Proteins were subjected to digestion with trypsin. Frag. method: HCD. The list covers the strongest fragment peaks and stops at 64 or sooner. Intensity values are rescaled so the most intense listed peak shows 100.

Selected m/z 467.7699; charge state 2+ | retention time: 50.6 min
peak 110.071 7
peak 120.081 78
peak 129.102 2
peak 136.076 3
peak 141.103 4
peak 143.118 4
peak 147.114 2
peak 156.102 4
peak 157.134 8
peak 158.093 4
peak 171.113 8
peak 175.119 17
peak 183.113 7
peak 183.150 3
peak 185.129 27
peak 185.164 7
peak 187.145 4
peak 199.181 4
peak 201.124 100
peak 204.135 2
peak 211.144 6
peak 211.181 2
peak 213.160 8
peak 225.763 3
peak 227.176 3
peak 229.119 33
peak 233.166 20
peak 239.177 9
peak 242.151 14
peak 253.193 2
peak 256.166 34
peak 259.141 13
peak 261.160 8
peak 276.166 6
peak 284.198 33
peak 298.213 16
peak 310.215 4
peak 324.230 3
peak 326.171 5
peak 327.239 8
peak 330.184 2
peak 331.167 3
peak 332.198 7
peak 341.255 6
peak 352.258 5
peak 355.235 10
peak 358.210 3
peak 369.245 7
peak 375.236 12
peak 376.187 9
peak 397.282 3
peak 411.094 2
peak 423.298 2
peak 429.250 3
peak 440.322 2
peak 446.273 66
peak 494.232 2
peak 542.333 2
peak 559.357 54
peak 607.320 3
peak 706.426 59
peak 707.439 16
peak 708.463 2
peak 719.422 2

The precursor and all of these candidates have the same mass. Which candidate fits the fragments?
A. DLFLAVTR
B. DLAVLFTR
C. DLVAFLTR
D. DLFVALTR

Choice A, DLFLAVTR.

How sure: very strong, 99%
Annotated peaks:
m/z 201.124: a_2
m/z 120.081: imm. F
m/z 446.273: y_4
m/z 706.426: y_6
m/z 559.357: y_5
m/z 284.198: LAV internal
m/z 229.119: b_2
m/z 185.129: LA internal
m/z 233.166: LF-CO internal
m/z 175.119: y_1
m/z 259.141: y_2-NH3
m/z 375.236: y_3
m/z 376.187: b_3
m/z 157.134: LA-CO internal
m/z 171.113: AV internal
m/z 261.160: LF internal
m/z 332.198: FLA internal
m/z 276.166: y_2
m/z 143.118: AV-CO internal
m/z 158.093: y_1-NH3
m/z 429.250: y_4-NH3
m/z 358.210: y_3-NH3
m/z 542.333: y_5-NH3